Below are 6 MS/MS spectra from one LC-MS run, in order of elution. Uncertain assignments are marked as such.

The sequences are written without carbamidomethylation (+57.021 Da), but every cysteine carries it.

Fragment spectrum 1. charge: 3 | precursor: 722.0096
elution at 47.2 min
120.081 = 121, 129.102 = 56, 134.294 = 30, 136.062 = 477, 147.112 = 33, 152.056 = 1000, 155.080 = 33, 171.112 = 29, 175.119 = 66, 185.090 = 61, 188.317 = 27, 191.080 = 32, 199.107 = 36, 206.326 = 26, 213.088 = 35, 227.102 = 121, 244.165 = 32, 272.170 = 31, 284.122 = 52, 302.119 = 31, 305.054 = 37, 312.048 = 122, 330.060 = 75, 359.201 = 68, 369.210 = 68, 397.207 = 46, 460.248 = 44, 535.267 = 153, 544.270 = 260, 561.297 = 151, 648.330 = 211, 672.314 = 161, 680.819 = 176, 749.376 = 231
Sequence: LGPELSPSPTS(ph)PTATSTTPSR
Confidence in the match: moderate, 70%
Other contenders: LGPELS(ph)PSPTSPTATSTTPSR - very weak, 5%; LGPELSPS(ph)PTSPTATSTTPSR - very weak, 5%; LGPELSPSPTSPT(ph)ATSTTPSR - very weak, 5%
Annotation for the leading candidate:
171.112 → b2
175.119 → y1
284.122 → internal GPE
359.201 → y3
369.210 → a4
397.207 → b4
460.248 → y4
544.270 → y5-17
561.297 → y5
648.330 → y6
749.376 → y7

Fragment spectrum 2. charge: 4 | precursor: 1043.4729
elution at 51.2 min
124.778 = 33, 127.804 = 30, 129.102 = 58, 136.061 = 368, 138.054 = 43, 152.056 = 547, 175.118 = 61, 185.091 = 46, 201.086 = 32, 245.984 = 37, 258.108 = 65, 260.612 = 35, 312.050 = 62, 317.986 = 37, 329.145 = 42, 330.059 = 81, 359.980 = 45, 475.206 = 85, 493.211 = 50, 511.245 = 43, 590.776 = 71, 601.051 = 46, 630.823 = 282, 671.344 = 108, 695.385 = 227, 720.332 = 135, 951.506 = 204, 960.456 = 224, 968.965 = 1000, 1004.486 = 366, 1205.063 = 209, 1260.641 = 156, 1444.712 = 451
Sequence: AQPSS(ph)PLEGQAEGVETTGSQEAPGGGHSPSPPDQQPIYFR
Confidence in the match: weak, 40%
Other contenders: AQPS(ph)SPLEGQAEGVETTGSQEAPGGGHSPSPPDQQPIYFR - very weak, 10%
Annotation for the leading candidate:
175.118 → y1
185.091 → internal PS
201.086 → internal AE
258.108 → internal QE
329.145 → internal QAE
493.211 → internal PGGGHS
630.823 → y10^2
695.385 → y5
951.506 → y7
960.456 → y18-17^2
968.965 → y18^2
1004.486 → y19^2
1205.063 → y23^2
1260.641 → y10
1444.712 → y12

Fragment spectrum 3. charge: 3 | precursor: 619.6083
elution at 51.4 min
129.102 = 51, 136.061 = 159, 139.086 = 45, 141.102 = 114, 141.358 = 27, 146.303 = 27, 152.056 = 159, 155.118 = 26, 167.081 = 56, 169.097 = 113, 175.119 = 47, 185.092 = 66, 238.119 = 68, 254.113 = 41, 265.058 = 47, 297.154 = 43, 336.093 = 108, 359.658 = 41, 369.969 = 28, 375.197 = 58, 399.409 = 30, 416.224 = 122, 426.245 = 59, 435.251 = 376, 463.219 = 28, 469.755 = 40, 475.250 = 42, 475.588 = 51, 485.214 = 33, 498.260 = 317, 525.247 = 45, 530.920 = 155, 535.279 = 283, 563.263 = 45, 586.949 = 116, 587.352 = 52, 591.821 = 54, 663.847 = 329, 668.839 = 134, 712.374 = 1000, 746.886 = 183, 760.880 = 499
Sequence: APS(ph)PSGLMS(ph)PSRLPGSR
Confidence in the match: strong, 95%
Mods: phosphorylation on S3 and phosphorylation on S9; Theoretical neutral mass: 1855.8053 Da
Annotation:
141.102 → a2
167.081 → internal PS-18
169.097 → b2
175.119 → y1
185.092 → internal PS
238.119 → b3-98
265.058 → internal PS(ph)
336.093 → b3
416.224 → y4
426.245 → y8-18^2
435.251 → y8^2
469.755 → y9-98^2
535.279 → y10-98^2
586.949 → precursor-98^3
591.821 → y11-98^2
663.847 → y13-98^2
712.374 → y14-98^2

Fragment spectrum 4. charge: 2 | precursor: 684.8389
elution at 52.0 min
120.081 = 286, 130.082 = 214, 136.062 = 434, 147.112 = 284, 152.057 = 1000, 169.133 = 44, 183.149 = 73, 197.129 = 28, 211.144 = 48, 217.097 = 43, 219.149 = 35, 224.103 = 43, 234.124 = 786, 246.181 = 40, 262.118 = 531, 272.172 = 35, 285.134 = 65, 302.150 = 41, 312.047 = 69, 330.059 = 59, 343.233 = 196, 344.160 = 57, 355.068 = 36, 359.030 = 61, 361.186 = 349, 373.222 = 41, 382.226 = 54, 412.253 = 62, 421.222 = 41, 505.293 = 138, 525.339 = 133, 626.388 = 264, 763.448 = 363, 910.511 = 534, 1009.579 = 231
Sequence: NFVFHTLS(ph)PVK
Confidence in the match: strong, 95%
Mods: phosphorylation on S8; Theoretical neutral mass: 1367.6639 Da
Annotation:
120.081 → imm F
147.112 → y1
169.133 → internal PV-28
197.129 → internal PV
234.124 → a2
246.181 → y2
262.118 → b2
285.134 → internal FH
343.233 → y3
344.160 → b3-17
361.186 → b3
382.226 → y7-98^2
412.253 → y4-98
421.222 → b7-18^2
505.293 → y9-98^2
525.339 → y5-98
626.388 → y6-98
763.448 → y7-98
910.511 → y8-98
1009.579 → y9-98

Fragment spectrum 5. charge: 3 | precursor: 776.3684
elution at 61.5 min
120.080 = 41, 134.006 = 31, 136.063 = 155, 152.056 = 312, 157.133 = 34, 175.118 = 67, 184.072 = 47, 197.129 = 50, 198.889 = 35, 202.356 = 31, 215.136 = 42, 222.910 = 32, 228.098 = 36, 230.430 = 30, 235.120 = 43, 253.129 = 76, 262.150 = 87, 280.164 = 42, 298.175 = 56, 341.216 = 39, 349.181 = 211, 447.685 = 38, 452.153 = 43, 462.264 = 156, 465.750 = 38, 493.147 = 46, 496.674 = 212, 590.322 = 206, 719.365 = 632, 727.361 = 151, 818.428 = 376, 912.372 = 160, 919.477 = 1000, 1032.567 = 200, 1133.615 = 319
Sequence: NS(ph)PNSGQSSALATLTVEQLSSR
Confidence in the match: strong, 85%
Other contenders: NSPNS(ph)GQSSALATLTVEQLSSR - very weak, 5%
Mods: phosphorylation on S2; Theoretical neutral mass: 2326.0802 Da; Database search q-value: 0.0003
Annotation for the leading candidate:
175.118 → y1
184.072 → b2-98
197.129 → internal TL-18
215.136 → internal TL
262.150 → y2
349.181 → y3
462.264 → y4
493.147 → b4
590.322 → y5
719.365 → y6
818.428 → y7
912.372 → b10-98
919.477 → y8
1032.567 → y9
1133.615 → y10

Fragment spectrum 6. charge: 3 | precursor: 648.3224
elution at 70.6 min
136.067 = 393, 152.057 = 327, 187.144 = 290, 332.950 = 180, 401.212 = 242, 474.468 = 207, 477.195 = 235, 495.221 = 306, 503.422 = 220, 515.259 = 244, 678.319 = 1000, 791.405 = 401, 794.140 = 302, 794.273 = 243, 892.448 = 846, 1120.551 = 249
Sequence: ITIS(ph)SLQDLTLYNPER
Confidence in the match: very weak, 35%
Other contenders: IT(ph)ISSLQDLTLYNPER - very weak, 30%; ITISS(ph)LQDLTLYNPER - very weak, 25%
Annotation for the leading candidate:
187.144 → a2
401.212 → y3
495.221 → b4
515.259 → y4
678.319 → y5
791.405 → y6
892.448 → y7
1120.551 → y9

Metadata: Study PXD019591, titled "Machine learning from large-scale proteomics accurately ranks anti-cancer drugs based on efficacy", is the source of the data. The specimen is from Homo sapiens. Experimental condition: material: cancer cell line. Protease used: trypsin. MS/MS acquired on Q Exactive Plus.